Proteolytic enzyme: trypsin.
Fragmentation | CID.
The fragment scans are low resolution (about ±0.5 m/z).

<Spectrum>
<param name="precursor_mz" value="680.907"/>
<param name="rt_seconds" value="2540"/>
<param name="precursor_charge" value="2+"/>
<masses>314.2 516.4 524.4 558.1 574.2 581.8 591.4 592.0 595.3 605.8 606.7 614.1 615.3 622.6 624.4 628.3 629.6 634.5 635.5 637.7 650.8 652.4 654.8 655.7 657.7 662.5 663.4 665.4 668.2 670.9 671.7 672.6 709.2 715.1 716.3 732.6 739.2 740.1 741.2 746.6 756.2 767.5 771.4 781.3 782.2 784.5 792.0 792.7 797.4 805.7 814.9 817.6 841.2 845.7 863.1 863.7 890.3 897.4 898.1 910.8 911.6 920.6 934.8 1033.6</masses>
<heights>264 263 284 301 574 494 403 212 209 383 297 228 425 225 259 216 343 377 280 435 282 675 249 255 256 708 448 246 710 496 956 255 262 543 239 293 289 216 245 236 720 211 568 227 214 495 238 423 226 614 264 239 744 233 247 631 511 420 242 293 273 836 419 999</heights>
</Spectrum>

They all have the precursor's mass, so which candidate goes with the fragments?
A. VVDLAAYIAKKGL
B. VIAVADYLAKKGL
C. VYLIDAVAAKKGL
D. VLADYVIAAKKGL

VVDLAAYIAKKGL, labeled A. How many b and y ions match? 11 for A, 6 for B, 3 for C and 3 for D.

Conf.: 99%
Fragment matches:
314.2 b3
516.4 y5
629.6 y6
671.7 parent-H2O^2+
732.6 b7
792.7 y7
845.7 b8
863.7 y8
934.8 y9